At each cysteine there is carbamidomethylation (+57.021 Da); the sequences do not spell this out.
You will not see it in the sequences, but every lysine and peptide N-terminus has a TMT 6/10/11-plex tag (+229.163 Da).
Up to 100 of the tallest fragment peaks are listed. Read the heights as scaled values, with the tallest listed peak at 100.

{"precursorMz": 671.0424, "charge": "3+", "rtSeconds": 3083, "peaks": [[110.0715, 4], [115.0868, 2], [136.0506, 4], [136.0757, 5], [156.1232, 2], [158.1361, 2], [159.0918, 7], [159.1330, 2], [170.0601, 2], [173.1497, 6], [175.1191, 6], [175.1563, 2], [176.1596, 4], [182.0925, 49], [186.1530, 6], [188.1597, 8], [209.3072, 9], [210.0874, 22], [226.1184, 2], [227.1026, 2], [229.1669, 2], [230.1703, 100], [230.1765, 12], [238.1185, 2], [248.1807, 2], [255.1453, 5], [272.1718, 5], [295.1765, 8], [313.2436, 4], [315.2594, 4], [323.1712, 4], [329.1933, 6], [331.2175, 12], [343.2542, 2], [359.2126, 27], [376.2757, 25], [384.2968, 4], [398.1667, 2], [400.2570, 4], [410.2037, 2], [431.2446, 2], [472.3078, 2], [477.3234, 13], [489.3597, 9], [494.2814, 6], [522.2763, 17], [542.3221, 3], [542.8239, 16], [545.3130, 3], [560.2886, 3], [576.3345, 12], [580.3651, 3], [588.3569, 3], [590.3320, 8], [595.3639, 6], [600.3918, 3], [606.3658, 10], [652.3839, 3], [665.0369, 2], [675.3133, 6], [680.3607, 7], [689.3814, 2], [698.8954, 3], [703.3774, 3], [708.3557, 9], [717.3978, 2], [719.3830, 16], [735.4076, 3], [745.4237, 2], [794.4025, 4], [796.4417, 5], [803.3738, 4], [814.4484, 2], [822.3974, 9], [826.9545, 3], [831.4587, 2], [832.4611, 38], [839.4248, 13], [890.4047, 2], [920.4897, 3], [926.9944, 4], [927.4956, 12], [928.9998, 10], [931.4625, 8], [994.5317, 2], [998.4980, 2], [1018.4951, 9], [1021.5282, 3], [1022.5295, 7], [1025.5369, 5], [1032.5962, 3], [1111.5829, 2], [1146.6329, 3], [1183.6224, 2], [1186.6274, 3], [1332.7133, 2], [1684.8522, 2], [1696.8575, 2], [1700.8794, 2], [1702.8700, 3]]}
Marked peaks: 230.17 is cleaved tag; 832.46 is y5; 359.21 is b1; 376.28 is y1; 522.28 is b2; 477.32 is y2; 331.22 is a1; 606.37 is y3; 822.40 is b4; 708.36 is b3; 295.18 is y3-17^2; 590.33 is b5^2; 159.09 is imm(W); 680.36 is a3; 595.36 is y6^2; 494.28 is a2; 136.08 is imm(Y); 794.40 is a4; 826.95 is y9^2; 735.41 is y4; 652.38 is y7^2; 588.36 is y3-18; 703.38 is b7^2; 717.40 is y4-18; 665.04 is prec-18^3; 814.45 is y5-18; 745.42 is y8^2
Assignment: EYWNKPEETK, probability 99%
Modified residues: only the fixed ones
Calculated monoisotopic mass: 2010.1031 Da
Precursor error: +1.1 ppm
Intensity explained: 46%
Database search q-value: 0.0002
Species: Homo sapiens
Apparently also in the isolation window: ISDSEGFK (2+, m/z 670.88): 545.31 is b3; 580.37 is y3; 796.44 is y5; 998.50 is y7

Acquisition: Organism(s): Homo sapiens. Recorded for this sample: run type: fraction series; material: cells; fraction: 4. The proteins had been digested by trypsin. MS instrument: Q Exactive HF | fragmentation: HCD.